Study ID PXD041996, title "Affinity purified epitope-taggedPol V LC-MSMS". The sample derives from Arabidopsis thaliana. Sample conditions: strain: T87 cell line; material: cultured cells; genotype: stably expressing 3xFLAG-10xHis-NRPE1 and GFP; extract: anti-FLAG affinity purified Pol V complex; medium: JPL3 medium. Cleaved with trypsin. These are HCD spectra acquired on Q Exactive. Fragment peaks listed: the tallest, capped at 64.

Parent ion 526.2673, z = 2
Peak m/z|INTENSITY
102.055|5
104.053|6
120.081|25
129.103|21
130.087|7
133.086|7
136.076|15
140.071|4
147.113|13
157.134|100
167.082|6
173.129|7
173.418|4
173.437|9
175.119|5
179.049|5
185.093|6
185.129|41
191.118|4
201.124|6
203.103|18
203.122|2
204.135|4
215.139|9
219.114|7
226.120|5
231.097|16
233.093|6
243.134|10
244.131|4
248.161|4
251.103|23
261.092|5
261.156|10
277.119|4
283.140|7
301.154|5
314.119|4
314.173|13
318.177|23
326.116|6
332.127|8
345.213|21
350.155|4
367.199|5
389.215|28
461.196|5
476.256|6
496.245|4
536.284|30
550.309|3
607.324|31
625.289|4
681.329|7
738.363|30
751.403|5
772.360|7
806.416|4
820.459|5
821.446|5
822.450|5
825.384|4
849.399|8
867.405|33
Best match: ALEMAFAGNK
Estimated confidence: almost certain
Molecular formula: C46H74N12O14S
Monoisotopic mass: 1050.5168 Da
Precursor error: +3.1 ppm
Matched intensity: 65%
Bonds covered: 8 of 9
Precursor neutral mass: 1050.520 Da
Order not shown by the fragments: A1-L2
Fragment ions: 157.134 = a2 | 185.129 = b2 | 867.405 = y8 | 607.324 = y6 | 738.363 = y7 | 536.284 = y5 | 389.215 = y4 | 120.081 = imm F | 318.177 = y3 | 129.103 = y1-H2O | 147.113 = y1 | 314.173 = b3 | 243.134 = internal-LE | 261.156 = y2 | 215.139 = internal-LE-CO | 849.399 = y8-H2O | 332.127 = internal-EMA | 219.114 = internal-AF | 130.087 = y1-NH3 | 104.053 = imm M | 301.154 = y3-NH3 | 261.092 = internal-EM | 102.055 = imm E | 314.119 = internal-EMA-H2O | 191.118 = internal-AF-CO | 244.131 = y2-NH3 | 350.155 = internal-MAF